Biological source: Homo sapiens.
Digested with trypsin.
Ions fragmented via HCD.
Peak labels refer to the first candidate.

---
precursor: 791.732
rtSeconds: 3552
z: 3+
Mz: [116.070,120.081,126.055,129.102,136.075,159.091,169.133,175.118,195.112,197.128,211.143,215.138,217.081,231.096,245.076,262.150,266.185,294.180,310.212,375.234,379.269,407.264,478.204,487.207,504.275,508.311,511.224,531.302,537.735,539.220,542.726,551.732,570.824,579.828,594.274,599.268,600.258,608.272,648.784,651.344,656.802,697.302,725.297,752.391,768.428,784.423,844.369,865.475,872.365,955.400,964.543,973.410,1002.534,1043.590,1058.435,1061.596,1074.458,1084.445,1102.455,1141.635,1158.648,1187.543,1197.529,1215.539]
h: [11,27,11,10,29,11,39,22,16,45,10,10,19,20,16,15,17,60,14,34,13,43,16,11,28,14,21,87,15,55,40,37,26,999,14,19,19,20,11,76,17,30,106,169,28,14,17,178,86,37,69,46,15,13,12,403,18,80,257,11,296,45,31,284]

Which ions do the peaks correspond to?
175.118 (y1 +R); 262.150 (y2 +S); 375.234 (y3 +L); 504.275 (y4 +E); 651.344 (y5 +F); 752.391 (y6 +T); 865.475 (y7 +L); 964.543 (y8 +V); 1061.596 (y9 +P); 531.302 (y9(2+)); 1158.648 (y10 +P); 579.828 (y10(2+)); 539.220 (b5); 725.297 (b6 +W); 872.365 (b7 +F); 973.410 (b8 +T); 487.207 (b8(2+)); 1102.455 (b9 +E); 551.732 (b9(2+)); 1215.539 (b10 +L); 608.272 (b10(2+)); 656.802 (b11(2+) +P); 1043.590 (y9-H2O); 570.824 (y10-H2O(2+)); 955.400 (b8-H2O); 478.204 (b8-H2O(2+)); 1084.445 (b9-H2O); 542.726 (b9-H2O(2+)); 1197.529 (b10-H2O); 599.268 (b10-H2O(2+)); 511.224 (a5); 697.302 (a6); 844.369 (a7); 1074.458 (a9); 1187.543 (a10); 169.133 (internal PV-CO); 195.112 (internal PP); 197.128 (internal PV); 211.143 (internal LP); 215.138 (internal LT); 231.096 (internal TE); 294.180 (internal PPV); 310.212 (internal PVL); 407.264 (internal LPPV); 508.311 (internal PPVLT); 600.258 (internal EHWF); 120.081 (immonium F); 159.091 (immonium W)

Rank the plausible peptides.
{"SGQEHWFTELPPVLTFELSR": 0.99}